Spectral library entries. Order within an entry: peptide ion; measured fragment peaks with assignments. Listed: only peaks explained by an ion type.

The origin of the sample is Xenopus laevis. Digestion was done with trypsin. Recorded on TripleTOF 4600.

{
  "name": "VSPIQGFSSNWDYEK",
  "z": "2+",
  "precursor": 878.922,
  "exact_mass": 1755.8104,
  "ms2": [[276.158, 8, "y2"], [339.207, 43, "PIQ internal"], [439.222, 26, "y3"], [508.279, 7, "b5-NH3"], [554.251, 42, "y4"], [582.323, 7, "b6"], [816.432, 7, "b8"], [941.410, 36, "y7"], [1028.439, 35, "y8"], [1214.523, 8, "y10-H2O"], [1232.529, 100, "y10"], [1342.580, 22, "y11-H2O"], [1343.572, 51, "y11-NH3"], [1473.667, 7, "y12"]]
}
P(correct): 0.99

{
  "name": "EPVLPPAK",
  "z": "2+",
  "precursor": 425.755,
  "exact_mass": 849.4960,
  "ms2": [[201.125, 5, "y2-NH3"], [209.088, 4, "b2-H2O"], [218.147, 3, "y2"], [308.161, 8, "b3-H2O"], [315.204, 13, "y3"], [412.256, 100, "y4"], [421.253, 7, "b4-H2O"], [525.344, 11, "y5"], [624.415, 9, "y6"], [721.474, 2, "y7"]]
}
P(correct): 0.99